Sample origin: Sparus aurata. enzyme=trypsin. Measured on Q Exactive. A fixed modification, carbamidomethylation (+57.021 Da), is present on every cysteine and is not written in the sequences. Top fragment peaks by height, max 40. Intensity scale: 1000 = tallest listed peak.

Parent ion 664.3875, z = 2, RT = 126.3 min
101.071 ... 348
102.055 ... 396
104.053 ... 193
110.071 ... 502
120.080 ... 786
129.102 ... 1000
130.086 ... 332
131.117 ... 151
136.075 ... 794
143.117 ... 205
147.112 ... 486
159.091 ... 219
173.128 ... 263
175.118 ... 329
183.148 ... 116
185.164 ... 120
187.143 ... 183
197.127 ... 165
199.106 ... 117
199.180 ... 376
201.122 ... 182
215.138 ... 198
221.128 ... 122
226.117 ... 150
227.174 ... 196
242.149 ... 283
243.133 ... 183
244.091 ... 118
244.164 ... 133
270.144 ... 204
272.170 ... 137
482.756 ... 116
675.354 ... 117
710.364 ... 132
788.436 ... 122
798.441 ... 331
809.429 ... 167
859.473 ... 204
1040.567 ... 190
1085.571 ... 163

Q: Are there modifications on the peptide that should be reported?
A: No, nothing to report.

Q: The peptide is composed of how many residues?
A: Its length is 11 residues.

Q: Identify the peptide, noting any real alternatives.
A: LLELALQQFPR 99%

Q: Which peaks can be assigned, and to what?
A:
101.07  Imm-Q
102.06  Imm-E
120.08  Imm-F
175.12  y1
199.18  a2
227.17  b2
272.17  y2
675.35  y5
788.44  y6
859.47  y7

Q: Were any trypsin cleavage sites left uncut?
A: No, none.